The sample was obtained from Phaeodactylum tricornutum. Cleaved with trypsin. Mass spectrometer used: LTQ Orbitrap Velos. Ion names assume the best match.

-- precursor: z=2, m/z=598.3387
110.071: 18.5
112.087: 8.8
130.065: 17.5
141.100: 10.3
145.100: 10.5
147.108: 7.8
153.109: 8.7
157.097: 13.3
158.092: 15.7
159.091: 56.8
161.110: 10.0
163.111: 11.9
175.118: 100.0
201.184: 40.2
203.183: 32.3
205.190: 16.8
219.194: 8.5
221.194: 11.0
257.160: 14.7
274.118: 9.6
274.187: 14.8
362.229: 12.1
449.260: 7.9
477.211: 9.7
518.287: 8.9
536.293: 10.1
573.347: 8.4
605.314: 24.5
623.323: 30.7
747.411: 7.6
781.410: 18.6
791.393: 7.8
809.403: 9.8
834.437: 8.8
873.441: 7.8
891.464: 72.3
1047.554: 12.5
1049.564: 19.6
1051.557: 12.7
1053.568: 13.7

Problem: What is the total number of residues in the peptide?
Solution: It contains 8 residues.

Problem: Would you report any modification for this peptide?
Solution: Yes. Modification list: an iTRAQ 8-plex tag on the N-terminus.

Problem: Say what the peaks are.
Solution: {"imm R-NH3": 112.087, "y1-NH3": 158.092, "imm W": 159.091, "y1": 175.118, "b3-H2O": 518.287, "b3": 536.293, "y4": 573.347, "b4-H2O": 605.314, "b4": 623.323, "a5": 781.410, "b5-H2O": 791.393, "b5": 809.403}

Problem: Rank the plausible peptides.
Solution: (itraq8)-SSGSWVLR
P(correct): 95%

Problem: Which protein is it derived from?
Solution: Uncharacterized protein (PTTT1_LOCUS52918, A0A8J9X952), residues 54 to 61.

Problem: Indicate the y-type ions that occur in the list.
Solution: y1 and y4.

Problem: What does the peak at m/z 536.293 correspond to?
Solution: m/z 536.293 is labelled b3, which refers to the first 3 residues (SSG), charge 1+.

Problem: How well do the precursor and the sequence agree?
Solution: Using the theoretical m/z of 598.3405, one obtains an error of -2.9 ppm.